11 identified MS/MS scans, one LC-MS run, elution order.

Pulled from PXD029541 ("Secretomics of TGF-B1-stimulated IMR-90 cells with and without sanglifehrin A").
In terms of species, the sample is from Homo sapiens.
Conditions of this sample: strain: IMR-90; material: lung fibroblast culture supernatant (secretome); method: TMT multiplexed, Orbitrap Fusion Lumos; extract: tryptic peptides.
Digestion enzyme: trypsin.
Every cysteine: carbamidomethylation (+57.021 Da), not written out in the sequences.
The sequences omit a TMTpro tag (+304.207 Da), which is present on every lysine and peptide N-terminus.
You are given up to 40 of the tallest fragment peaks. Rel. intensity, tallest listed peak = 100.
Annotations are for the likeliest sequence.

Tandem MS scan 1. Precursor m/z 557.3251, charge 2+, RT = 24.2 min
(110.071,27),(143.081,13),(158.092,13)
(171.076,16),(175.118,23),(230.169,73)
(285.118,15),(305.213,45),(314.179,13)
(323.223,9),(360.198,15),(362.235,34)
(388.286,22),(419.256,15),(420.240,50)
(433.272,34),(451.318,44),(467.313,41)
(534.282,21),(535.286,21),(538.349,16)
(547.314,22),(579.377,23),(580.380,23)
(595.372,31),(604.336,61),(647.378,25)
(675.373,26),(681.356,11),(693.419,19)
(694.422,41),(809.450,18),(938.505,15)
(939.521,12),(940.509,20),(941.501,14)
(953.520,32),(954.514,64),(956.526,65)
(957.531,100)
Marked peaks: y1 +R at 175.118, b1 +G at 362.235, b4++ +HAG at 314.179, b8 at 939.521, y1-NH3 at 158.092, immonium H at 110.071, intact tag at 305.213
Candidate: GHAGLAGAR
Probability: 0.90
Also possible: none close
Chemical formula: C41[13C]7H81N15[15N]2O13
Calculated mass: 1112.6375 Da
Precursor error: -1.7 ppm
Intensity explained: 14%

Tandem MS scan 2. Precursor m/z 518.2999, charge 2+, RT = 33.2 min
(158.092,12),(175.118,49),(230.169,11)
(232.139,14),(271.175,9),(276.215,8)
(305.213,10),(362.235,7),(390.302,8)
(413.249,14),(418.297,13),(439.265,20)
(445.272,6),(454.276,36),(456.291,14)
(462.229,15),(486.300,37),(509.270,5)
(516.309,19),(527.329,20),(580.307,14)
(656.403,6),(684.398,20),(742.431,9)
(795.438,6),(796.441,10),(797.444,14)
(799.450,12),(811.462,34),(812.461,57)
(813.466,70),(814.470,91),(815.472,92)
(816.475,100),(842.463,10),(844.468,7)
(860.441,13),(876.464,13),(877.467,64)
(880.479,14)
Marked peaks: y1 +R at 175.118, y4 +PAL at 456.291, y5 +A at 527.329, b1 +G at 362.235, b2 +M(+15.99) at 509.270, b3 +A at 580.307, y1-NH3 at 158.092, y2-NH3 at 271.175, y4-NH3 at 439.265, b2-CH4SO at 445.272, b3-CH4SO at 516.309, b5-CH4SO at 684.398, prec-CH4SO++ at 486.300, intact tag at 305.213
Candidate: GM(+15.99)APALR
Probability: 0.98
Also possible: none close
Chemical formula: C38[13C]7H79N11[15N]2O12S
Calculated mass: 1034.5867 Da
Precursor error: -1.4 ppm
Intensity explained: 25%

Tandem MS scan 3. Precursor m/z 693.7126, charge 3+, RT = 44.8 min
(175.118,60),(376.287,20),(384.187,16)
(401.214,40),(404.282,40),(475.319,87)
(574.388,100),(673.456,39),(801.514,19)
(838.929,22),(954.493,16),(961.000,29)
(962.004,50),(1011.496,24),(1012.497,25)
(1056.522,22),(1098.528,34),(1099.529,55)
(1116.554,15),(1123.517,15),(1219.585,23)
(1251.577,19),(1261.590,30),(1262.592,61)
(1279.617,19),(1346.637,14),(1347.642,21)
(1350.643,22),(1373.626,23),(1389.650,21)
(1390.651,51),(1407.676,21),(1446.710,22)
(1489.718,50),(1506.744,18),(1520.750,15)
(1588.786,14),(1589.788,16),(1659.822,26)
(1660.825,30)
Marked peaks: y1 +R at 175.118, y3 +PE at 401.214, b1 +V at 404.282, b2 +A at 475.319, b3 +V at 574.388, b4 +V at 673.456, b5 +Q at 801.514, y3-NH3 at 384.187, y9-NH3 at 1011.496, y10-NH3 at 1098.528, y11-NH3 at 1261.590, y12-NH3 at 1389.650, a1 at 376.287, y9-NH3 M+1 at 1012.497
Candidate: VAVVQYSGTGQQRPER
Probability: 0.90
Also possible: none close
Chemical formula: C83[13C]7H148N26[15N]2O28
Calculated mass: 2078.1193 Da
Precursor error: -1.6 ppm
Intensity explained: 45%

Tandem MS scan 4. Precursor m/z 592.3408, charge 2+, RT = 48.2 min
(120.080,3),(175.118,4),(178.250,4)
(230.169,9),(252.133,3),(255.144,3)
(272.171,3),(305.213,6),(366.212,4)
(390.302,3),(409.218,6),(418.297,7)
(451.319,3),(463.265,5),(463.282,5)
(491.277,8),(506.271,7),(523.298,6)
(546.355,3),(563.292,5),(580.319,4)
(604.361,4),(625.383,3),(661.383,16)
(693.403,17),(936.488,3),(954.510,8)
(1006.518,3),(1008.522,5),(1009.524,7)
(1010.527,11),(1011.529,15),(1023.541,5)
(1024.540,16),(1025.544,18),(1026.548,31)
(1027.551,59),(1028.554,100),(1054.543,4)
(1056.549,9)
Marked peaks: y1 +R at 175.118, y2 +P at 272.171, y5 +PPG at 523.298, y6 +G at 580.319, y7 +I at 693.403, b2 +GE at 491.277, b3 +I at 604.361, b4 +G at 661.383, y2-NH3 at 255.144, y4-NH3 at 409.218, y5-NH3 at 506.271, y6-NH3 at 563.292, a2 at 463.282, internal-GPP at 252.133, intact tag at 305.213
Candidate: GEIGPPGPR
Probability: 0.99
Also possible: none close
Chemical formula: C46[13C]7H87N13[15N]2O15
Calculated mass: 1182.6682 Da
Precursor error: -0.9 ppm
Intensity explained: 23%

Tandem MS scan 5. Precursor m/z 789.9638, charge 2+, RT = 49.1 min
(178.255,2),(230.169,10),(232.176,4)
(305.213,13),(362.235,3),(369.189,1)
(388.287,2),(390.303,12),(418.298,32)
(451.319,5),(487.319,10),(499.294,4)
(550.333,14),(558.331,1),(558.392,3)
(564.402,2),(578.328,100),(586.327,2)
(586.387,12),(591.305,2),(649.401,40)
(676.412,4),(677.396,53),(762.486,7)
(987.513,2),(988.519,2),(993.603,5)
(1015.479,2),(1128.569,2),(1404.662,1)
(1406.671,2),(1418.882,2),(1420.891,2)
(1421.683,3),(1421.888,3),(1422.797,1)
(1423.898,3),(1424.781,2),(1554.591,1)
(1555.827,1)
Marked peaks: y1 +K at 451.319, y2 +L at 564.402, y6 at 993.603, b1 +G at 362.235, b2 +H at 499.294, b3 +S at 586.327, a3 at 558.331, intact tag at 305.213
Candidate: GHSPFANLK
Probability: 0.90
Also possible: none close
Chemical formula: C60[13C]14H117N15[15N]4O18
Calculated mass: 1577.9175 Da
Precursor error: -2.8 ppm
Intensity explained: 9%

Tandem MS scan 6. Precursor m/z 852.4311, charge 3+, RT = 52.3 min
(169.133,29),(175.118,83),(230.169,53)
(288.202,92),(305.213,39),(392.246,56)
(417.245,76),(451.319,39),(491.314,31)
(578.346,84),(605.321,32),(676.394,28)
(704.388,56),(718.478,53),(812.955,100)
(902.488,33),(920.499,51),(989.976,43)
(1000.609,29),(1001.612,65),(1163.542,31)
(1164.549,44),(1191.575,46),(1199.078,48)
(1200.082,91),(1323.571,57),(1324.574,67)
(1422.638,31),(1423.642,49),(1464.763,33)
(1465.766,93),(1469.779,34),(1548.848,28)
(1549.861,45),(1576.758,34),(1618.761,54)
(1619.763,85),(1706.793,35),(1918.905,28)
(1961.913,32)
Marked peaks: y1 +R at 175.118, y2 +L at 288.202, y3 +E at 417.245, b1 +S at 392.246, b2 +V at 491.314, b3 +S at 578.346, b7 at 920.499, y9-NH3 at 1163.542, y10-NH3 at 1323.571, y11-NH3 at 1422.638, y13-NH3 at 1618.761, b7-H2O at 902.488, intact tag at 305.213, y9-NH3 M+1 at 1164.549, y10-NH3 M+1 at 1324.574, y11-NH3 M+1 at 1423.642, y13-NH3 M+1 at 1619.763
Candidate: SVSPSASPVVCYQSNRDELR
Probability: 0.90
Also possible: none close
Chemical formula: C101[13C]7H176N30[15N]2O37S
Calculated mass: 2554.2770 Da
Precursor error: -2.2 ppm
Intensity explained: 47%

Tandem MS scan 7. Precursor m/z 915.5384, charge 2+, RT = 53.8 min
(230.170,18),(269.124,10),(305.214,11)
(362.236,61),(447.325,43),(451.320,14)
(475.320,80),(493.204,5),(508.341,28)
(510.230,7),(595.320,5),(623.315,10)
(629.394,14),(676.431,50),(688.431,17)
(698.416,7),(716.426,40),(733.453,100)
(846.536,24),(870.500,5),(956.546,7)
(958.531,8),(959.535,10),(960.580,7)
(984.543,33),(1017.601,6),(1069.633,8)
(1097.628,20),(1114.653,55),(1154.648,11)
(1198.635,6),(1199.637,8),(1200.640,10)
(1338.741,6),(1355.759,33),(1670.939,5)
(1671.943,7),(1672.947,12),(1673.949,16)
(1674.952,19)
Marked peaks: y1 +K at 451.320, y2 +G at 508.341, y4 +PA at 676.431, y5 +G at 733.453, y6 +I at 846.536, y7 +N at 960.580, y8 +G at 1017.601, y9 +P at 1114.653, y12 +PGS at 1355.759, b1 +G at 362.236, b2 +L at 475.320, b4 +PG at 629.394, b5 +S at 716.426, b7 +PG at 870.500, b8 +N at 984.543, b9 +I at 1097.628, b10 +G at 1154.648, y12-NH3 at 1338.741, b5-H2O at 698.416, a2 at 447.325, a5 at 688.431, a8 at 956.546, a9 at 1069.633, internal-PGN at 269.124, internal-PGSPGN at 510.230, intact tag at 305.214
Candidate: GLPGSPGNIGPAGK
Probability: 0.99
Also possible: none close
Chemical formula: C69[13C]14H138N18[15N]4O23
Calculated mass: 1829.0656 Da
Precursor error: -1.8 ppm
Intensity explained: 83%

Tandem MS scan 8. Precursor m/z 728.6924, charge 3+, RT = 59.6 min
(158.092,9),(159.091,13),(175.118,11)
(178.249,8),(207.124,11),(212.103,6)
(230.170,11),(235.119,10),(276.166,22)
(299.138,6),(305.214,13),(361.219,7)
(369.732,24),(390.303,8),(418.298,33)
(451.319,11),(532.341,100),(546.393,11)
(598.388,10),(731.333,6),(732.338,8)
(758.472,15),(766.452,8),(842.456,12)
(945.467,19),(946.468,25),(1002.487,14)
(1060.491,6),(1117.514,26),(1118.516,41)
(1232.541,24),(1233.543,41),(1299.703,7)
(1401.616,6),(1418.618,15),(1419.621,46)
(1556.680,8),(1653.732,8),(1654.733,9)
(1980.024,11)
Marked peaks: y1 +R at 175.118, y2 +T at 276.166, y5 +YYE at 731.333, y7 +TI at 945.467, y8 +D at 1060.491, y9 +G at 1117.514, y10 +D at 1232.541, y11 +W at 1418.618, b1 +L at 418.298, b2 +N at 532.341, b4 +PH at 766.452, y1-NH3 at 158.092, a1 at 390.303, internal-PH-CO at 207.124, internal-NP at 212.103, internal-PH at 235.119, immonium W at 159.091, intact tag at 305.214
Candidate: LNPHWDGDTIYYETR
Probability: 0.99
Also possible: none close
Chemical formula: C93[13C]7H143N23[15N]2O30
Calculated mass: 2183.0608 Da
Precursor error: -2.5 ppm
Intensity explained: 50%

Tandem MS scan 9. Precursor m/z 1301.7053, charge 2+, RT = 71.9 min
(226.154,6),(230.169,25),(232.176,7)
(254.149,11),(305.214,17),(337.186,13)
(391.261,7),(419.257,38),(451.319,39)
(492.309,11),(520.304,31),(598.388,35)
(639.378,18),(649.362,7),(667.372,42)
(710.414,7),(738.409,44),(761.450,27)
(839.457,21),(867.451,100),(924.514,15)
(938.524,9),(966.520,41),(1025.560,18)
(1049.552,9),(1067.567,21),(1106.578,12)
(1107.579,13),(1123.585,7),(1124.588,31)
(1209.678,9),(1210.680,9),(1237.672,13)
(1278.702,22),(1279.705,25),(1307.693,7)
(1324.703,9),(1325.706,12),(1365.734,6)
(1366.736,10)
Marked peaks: y1 +K at 451.319, y2 +F at 598.388, y3 +Y at 761.450, y4 +Y at 924.514, y5 +T at 1025.560, y8 +PGV at 1278.702, y9 +S at 1365.734, b1 +N at 419.257, b2 +T at 520.304, b3 +F at 667.372, b4 +A at 738.409, b5 +E at 867.451, b6 +V at 966.520, b7 +T at 1067.567, b8 +G at 1124.588, b9 +L at 1237.672, b10 +S at 1324.703, b3-H2O at 649.362, b7-H2O at 1049.552, b8-H2O at 1106.578, a1 at 391.261, a2 at 492.309, a3 at 639.378, a4 at 710.414, a5 at 839.457, a6 at 938.524, a9 at 1209.678, internal-PGV at 254.149, intact tag at 305.214, b8-H2O M+1 at 1107.579, a9 M+1 at 1210.680, y8 M+1 at 1279.705, b10 M+1 at 1325.706, y9 M+1 at 1366.736
Candidate: NTFAEVTGLSPGVTYYFK
Probability: 0.99
Also possible: none close
Chemical formula: C110[13C]14H186N22[15N]4O34
Calculated mass: 2601.3976 Da
Precursor error: -0.6 ppm
Intensity explained: 92%

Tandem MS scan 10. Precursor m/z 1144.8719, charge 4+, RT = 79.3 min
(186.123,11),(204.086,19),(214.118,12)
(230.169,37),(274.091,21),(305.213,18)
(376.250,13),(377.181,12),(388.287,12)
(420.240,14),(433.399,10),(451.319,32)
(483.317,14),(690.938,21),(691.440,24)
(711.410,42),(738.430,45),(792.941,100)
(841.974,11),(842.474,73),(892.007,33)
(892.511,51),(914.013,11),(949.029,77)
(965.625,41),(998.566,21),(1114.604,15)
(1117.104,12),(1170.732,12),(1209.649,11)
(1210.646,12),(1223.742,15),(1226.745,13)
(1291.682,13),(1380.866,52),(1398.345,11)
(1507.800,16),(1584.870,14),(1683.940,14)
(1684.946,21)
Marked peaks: y1 +K at 451.319, y4 +GTE at 738.430, y5 +K at 1170.732, y7 +PL at 1380.866, y7++ at 690.938, y16++ at 1209.649, b1 +D at 420.240, b3 +LK at 965.625, b3++ at 483.317, b7++ at 711.410, b8 +Y at 1584.870, b8++ at 792.941, b9 +V at 1683.940, b9++ at 842.474, b10++ +V at 892.007, b11++ +N at 949.029, b12++ +V at 998.566, b14-H2O++ at 1114.604, internal-VN-CO at 186.123, internal-VN at 214.118, internal-NVY at 377.181, intact tag at 305.213, y7++ M+1 at 691.440, b10++ M+1 at 892.511, b9 M+1 at 1684.946
Candidate: DLKPETEYVVNVYSVVEDEYSEPLKGTEK
Probability: 0.90
Also possible: none close
Chemical formula: C182[13C]28H331N37[15N]8O66
Calculated mass: 4575.4630 Da
Precursor error: -1.0 ppm
Intensity explained: 77%

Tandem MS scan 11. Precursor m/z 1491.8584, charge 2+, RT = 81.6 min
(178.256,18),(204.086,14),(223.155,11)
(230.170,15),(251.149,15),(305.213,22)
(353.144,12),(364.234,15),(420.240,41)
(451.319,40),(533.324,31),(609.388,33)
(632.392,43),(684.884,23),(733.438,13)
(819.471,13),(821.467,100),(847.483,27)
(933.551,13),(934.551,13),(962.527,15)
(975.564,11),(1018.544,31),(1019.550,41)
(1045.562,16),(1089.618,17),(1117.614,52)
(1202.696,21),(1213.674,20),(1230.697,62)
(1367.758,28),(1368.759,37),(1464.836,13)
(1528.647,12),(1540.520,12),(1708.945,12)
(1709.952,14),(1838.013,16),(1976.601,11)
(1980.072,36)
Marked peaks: y1 +K at 451.319, y3 +SA at 609.388, y5 +PD at 821.467, y6 +I at 934.551, y14++ at 933.551, b1 +D at 420.240, b2 +I at 533.324, b3 +V at 632.392, b4 +T at 733.438, b5 +N at 847.483, b7 +NG at 1018.544, b8 +V at 1117.614, b9 +I at 1230.697, b10 +H at 1367.758, b13 +LID at 1708.945, b9-NH3 at 1213.674, a8 at 1089.618, a9 at 1202.696, internal-IH-CO at 223.155, internal-IH at 251.149, internal-IHL at 364.234, intact tag at 305.213, b10 M+1 at 1368.759, b13 M+1 at 1709.952
Candidate: DIVTNNGVIHLIDQVLIPDSAK
Probability: 0.99
Also possible: none close
Chemical formula: C121[13C]14H226N30[15N]4O40
Calculated mass: 2981.7047 Da
Precursor error: -0.8 ppm
Intensity explained: 72%